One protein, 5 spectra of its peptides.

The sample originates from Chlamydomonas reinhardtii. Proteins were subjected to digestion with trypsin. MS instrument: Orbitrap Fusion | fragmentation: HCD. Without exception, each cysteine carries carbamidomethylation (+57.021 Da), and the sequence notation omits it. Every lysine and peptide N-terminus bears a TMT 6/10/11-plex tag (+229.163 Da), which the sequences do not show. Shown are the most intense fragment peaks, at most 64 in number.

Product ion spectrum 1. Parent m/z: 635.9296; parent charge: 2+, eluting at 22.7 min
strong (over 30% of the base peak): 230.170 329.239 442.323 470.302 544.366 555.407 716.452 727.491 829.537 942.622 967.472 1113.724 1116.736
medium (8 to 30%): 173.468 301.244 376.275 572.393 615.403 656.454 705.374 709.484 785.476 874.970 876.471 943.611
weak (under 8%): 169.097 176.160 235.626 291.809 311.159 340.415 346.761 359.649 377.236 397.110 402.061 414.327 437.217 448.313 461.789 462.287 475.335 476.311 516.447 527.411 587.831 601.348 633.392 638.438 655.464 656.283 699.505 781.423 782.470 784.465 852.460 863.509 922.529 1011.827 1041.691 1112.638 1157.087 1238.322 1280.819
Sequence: VLITAPAK
Confidence in the match: high
Marked peaks:
169.097  internal AP
230.170  tag ion
301.244  a(1)
329.239  b(1)
376.275  y(1)
414.327  a(2)
442.323  b(2)
527.411  a(3)
544.366  y(3)
555.407  b(3)
615.403  y(4)
656.454  b(4)
709.484  b(5)-18
716.452  y(5)
727.491  b(5)
829.537  y(6)
942.622  y(7)

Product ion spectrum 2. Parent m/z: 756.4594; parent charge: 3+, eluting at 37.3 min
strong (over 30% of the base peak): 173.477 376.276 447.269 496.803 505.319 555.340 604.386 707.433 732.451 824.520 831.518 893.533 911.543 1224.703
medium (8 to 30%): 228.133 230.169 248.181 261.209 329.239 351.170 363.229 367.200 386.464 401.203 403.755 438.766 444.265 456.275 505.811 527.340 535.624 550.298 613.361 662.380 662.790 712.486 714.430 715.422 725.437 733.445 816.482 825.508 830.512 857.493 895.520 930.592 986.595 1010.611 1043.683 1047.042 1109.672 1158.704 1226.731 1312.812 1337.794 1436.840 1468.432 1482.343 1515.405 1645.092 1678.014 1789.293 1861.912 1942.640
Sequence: VPTPTVSVVDLVVQVEK
Confidence in the match: high
Marked peaks:
228.133  internal VQ
230.169  tag ion
329.239  b(1)
376.276  y(1)
401.203  internal SVVD
505.319  y(2)
527.340  b(3)
604.386  y(3)
707.433  b(5)-18
714.430  y(4)-18
715.422  y(4)-17
725.437  b(5)
732.451  y(4)
824.520  b(6)
831.518  y(5)
893.533  b(7)-18
911.543  b(7)
930.592  y(6)
1010.611  b(8)
1043.683  y(7)
1109.672  b(9)
1158.704  y(8)
1224.703  b(10)
1337.794  b(11)
1436.840  b(12)

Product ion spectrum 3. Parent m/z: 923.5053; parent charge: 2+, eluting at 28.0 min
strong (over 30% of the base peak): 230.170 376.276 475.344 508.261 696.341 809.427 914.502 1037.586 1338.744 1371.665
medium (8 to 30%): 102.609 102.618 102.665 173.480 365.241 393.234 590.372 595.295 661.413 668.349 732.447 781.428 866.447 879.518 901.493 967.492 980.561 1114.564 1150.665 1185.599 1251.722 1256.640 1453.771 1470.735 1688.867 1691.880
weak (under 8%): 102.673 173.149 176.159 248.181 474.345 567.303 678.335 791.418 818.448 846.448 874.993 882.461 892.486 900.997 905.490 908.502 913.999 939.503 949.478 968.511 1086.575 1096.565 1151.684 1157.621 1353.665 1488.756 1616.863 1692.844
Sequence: YDSTLGTFAADVK
Confidence in the match: high
Marked peaks:
230.170  tag ion
365.241  a(1)
376.276  y(1)
393.234  b(1)
475.344  y(2)
508.261  b(2)
567.303  a(3)
590.372  y(3)
595.295  b(3)
661.413  y(4)
668.349  a(4)
678.335  b(4)-18
696.341  b(4)
732.447  y(5)
781.428  a(5)
791.418  b(5)-18
809.427  b(5)
866.447  b(6)
879.518  y(6)
914.502  precursor-18^2+
939.503  a(7)
949.478  b(7)-18
967.492  b(7)
980.561  y(7)
1037.586  y(8)
1086.575  a(8)
1096.565  b(8)-18
1114.564  b(8)
1150.665  y(9)
1185.599  b(9)
1251.722  y(10)
1256.640  b(10)
1338.744  y(11)
1353.665  b(11)-18
1371.665  b(11)
1453.771  y(12)
1470.735  b(12)

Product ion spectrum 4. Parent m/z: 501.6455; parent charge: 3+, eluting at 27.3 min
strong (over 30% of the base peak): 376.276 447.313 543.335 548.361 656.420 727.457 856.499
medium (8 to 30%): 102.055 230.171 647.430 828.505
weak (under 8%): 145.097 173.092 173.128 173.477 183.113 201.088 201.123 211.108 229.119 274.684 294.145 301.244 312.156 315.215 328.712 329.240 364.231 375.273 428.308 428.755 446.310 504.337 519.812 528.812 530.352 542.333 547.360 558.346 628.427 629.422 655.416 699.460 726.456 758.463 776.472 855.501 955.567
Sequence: VVDLAEVTAK
Confidence in the match: high
Marked peaks:
102.055  imm. E
145.097  internal TA-28
173.092  internal TA
173.128  internal VT-28
183.113  internal VT-18
201.088  internal AE
201.123  internal VT
229.119  internal DL
230.171  tag ion
274.684  y(3)^2+
301.244  a(1)
315.215  y(4)-18^2+
329.240  b(1)
376.276  y(1)
428.308  b(2)
447.313  y(2)
530.352  y(3)-18
543.335  b(3)
548.361  y(3)
628.427  a(4)
629.422  y(4)-18
647.430  y(4)
656.420  b(4)
699.460  a(5)
727.457  b(5)
758.463  y(5)-18
776.472  y(5)
828.505  a(6)
856.499  b(6)
955.567  b(7)

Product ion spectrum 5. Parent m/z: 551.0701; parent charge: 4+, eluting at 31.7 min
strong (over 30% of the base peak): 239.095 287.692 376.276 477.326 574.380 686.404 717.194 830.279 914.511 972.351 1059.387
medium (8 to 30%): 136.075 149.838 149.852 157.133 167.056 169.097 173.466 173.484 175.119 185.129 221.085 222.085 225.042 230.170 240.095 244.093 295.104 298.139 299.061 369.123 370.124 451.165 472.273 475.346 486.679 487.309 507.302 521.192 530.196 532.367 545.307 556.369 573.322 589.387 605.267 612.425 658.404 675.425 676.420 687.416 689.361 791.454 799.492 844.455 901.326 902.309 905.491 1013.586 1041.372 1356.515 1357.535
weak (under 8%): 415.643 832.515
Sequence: QNTLLDVVAINDSGGVK
Confidence in the match: high
Marked peaks:
230.170  tag ion
376.276  y(1)
472.273  b(2)
475.346  y(2)
532.367  y(3)
545.307  y(9)^2+
573.322  b(3)
589.387  y(4)
658.404  y(5)-18
676.420  y(5)
686.404  b(4)
791.454  y(6)
799.492  b(5)
905.491  y(7)
914.511  b(6)
1013.586  b(7)

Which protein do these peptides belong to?
Glyceraldehyde-3-phosphate dehydrogenase A, chloroplastic (GAPA, P50362).

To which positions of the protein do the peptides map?
QNTLLDVVAINDSGGVK (60-76), YDSTLGTFAADVK (84-96), VLITAPAK (155-162), VPTPTVSVVDLVVQVEK (272-288), VVDLAEVTAK (361-370).

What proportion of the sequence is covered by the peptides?
The covered part amounts to 65 of 374 residues (17%).